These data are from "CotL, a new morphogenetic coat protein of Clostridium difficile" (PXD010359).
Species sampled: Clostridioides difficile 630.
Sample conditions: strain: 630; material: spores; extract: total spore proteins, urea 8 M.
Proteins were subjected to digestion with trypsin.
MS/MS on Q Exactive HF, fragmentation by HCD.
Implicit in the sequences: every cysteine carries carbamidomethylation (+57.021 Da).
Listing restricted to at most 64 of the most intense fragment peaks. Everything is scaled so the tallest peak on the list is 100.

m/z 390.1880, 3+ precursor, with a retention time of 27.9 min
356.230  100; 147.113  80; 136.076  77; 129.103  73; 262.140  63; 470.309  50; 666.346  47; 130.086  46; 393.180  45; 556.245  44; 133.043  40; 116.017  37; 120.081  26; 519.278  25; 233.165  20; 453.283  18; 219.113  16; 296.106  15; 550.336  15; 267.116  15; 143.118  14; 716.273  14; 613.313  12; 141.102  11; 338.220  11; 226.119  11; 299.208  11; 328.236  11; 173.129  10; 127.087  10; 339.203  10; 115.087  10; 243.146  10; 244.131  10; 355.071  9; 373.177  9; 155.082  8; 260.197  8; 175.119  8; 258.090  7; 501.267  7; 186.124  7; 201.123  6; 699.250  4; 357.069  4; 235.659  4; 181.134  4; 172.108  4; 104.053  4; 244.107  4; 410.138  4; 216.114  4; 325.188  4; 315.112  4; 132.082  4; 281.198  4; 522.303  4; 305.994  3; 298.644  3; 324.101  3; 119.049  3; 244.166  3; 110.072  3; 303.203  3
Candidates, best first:
1. KGIGPCYMDK - near certain
Elemental formula: C50H81N13O15S2
Calculated monoisotopic mass: 1167.5417 Da
Error: +0.4 ppm
Explained intensity: 65%
Backbone bonds with an ion: 8 of 9
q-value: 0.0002
Protein match: Adenylosuccinate synthetase (purA, Q181Q7)
Residues: 130-139
Observed mass: 1167.542 Da
Fragment assignments: 104.053: immonium M, 127.087: internal GP-CO, 129.103: y1-H2O, 130.086: y1-NH3, 133.043: immonium C(cam), 136.076: immonium Y, 141.102: b3-H2O 2+, 147.113: y1, 155.082: internal GP, 186.124: b2, 244.131: y2-H2O, 258.090: internal PC, 262.140: y2, 281.198: b3-H2O, 296.106: internal CY-CO, 298.644: b6-NH3 2+, 299.208: b3, 315.112: internal GPC, 324.101: internal CY, 325.188: internal GIGP, 328.236: a4, 338.220: b4-H2O, 339.203: b4-NH3, 356.230: b4, 393.180: y3, 410.138: internal YMD, 453.283: b5, 556.245: y4, 613.313: b6, 699.250: y5-NH3, 716.273: y5